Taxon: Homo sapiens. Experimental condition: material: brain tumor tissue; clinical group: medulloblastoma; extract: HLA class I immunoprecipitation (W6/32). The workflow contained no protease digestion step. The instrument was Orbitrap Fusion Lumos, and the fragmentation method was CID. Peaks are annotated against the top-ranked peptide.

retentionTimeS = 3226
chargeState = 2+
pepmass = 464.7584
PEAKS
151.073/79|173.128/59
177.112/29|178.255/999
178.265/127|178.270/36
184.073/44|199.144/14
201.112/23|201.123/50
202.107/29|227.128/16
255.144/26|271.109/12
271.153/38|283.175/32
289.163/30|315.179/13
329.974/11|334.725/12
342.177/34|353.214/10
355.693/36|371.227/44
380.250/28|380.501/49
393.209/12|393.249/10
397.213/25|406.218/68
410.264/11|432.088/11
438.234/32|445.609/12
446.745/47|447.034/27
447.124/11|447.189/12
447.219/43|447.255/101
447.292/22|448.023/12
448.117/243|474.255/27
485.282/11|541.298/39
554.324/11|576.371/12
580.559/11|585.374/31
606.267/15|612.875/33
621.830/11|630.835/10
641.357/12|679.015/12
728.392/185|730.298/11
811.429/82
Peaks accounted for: 173.128 (a2), 201.123 (b2), 255.144 (y2), 342.177 (y3), 355.693 (y7-H2O 2+), 397.213 (b8-H2O 2+), 406.218 (b8 2+), 474.255 (b5), 554.324 (y5), 641.357 (y6), 728.392 (y7), 811.429 (b8)
Assignment: SLSSVLSHV (0.99)
Modifications: none; Calculated mass: 927.5025 Da; Precursor mass error: -0.3 ppm; Explained intensity: 20%; Backbone bonds with an ion: 7 of 8; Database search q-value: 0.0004; Taxon: Homo sapiens; Observed mass: 927.502 Da; Order not fixed by the main ion series: S1-L2